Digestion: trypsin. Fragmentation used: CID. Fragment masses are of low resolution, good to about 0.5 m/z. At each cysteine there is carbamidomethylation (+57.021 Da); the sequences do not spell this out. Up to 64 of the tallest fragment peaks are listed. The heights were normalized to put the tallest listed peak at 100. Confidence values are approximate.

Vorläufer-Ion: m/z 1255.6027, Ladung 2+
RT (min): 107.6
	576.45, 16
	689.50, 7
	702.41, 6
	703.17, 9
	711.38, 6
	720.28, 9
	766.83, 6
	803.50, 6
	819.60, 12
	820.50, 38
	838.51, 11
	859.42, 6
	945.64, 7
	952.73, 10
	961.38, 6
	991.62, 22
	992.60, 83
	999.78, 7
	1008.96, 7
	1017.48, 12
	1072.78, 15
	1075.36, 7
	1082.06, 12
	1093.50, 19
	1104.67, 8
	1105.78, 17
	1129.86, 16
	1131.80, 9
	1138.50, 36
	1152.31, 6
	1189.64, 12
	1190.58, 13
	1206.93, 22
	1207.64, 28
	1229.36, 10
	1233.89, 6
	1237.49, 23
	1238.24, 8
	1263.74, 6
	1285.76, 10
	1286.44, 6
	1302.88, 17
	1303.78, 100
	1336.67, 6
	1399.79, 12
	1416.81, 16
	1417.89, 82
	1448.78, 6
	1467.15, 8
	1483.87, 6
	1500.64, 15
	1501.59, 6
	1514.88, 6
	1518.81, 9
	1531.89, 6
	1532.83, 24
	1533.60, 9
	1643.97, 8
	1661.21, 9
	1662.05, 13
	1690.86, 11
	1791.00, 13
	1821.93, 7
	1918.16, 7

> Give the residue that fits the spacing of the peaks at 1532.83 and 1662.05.
Gap 129.22: glutamate (E), residue mass 129.04.

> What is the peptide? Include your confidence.
AYLENEEEDNPTIGDMIGDK(+8)LK(+8) (prob. 0.99)

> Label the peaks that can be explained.
576.45  y5+
689.50  y6+
702.41  b6-H2O+
720.28  b6+
803.50  y7-NH3+
820.50  y7+
961.38  b8-NH3+
992.60  y9+
1017.48  y18++
1075.36  b9-H2O+
1082.06  y19++
1093.50  b9+
1105.78  y10+
1129.86  y20-H2O++
1138.50  y20++
1189.64  b10-H2O+ or y11-NH3+
1190.58  b10-NH3+
1206.93  y11+
1207.64  b10+
1285.76  y12-H2O+
1286.44  b11-H2O+
1303.78  y12+
1399.79  y13-H2O+
1417.89  y13+
1500.64  b13-H2O+
1514.88  y14-H2O+
1518.81  b13+
1532.83  y14+
1643.97  y15-H2O+
1662.05  y15+
1690.86  b15+
1791.00  y16+
1821.93  b16+

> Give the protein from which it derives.
Small ribosomal subunit protein bS1 (rpsA, Q99U14), residues 366 to 387.